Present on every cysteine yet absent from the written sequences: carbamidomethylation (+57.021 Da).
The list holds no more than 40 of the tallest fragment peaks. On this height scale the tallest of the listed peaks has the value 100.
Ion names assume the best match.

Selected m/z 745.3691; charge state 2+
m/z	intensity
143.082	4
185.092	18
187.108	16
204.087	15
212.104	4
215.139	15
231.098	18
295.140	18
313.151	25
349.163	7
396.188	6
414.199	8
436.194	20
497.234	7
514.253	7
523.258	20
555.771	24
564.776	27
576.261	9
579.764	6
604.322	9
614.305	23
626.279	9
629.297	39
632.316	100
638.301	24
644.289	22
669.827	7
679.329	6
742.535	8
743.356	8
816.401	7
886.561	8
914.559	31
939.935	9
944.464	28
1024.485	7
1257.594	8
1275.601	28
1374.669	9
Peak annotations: 215.139: y(2) +VP, 212.104: b(3) +GPG, 349.163: b(4) +H, 436.194: b(5) +S, 632.316: b(7) +PV, 816.401: b(9) +PS, 944.464: b(10) +Q, 523.258: b(11)^2 +T, 1275.601: b(13) +TE, 638.301: b(13)^2, 1374.669: b(14) +V, 743.356: y(7)-H2O, 614.305: b(7)-H2O, 514.253: b(11)-H2O^2, 564.776: b(12)-H2O^2, 1257.594: b(13)-H2O, 629.297: b(13)-H2O^2, 679.329: b(14)-NH3^2, 604.322: a(7), 185.092: internal SP, 231.098: internal TE, 295.140: internal PSQ-H2O, 313.151: internal PSQ, 414.199: internal PSQT, 644.289: internal PSQTTE
Call: GPGHSPVPSQTTEVP
Conf.: 99%
Runners-up: none
Modifications: none | Calculated mass: 1488.7209 Da | Share of listed intensity explained: 75% | Cleavages seen: 9 of 14 | Order not fixed by the main ion series: G1-G3, P6-V7, P8-S9, T12-E13

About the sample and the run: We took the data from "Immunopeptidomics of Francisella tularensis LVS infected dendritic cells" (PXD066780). MHC-II (I-Ab) complexes were immunoprecipitated with Y-3P antibody, acid-eluted and cleaned by SCX and C18 solid-phase extraction. Bacterial pellets were lysed in SDC and digested with Lys-C/trypsin. Nano-LC C18 reversed phase with positive-mode HCD DDA on a Q Exactive. Measurement was carried out with no protease digestion. Recorded on Q Exactive.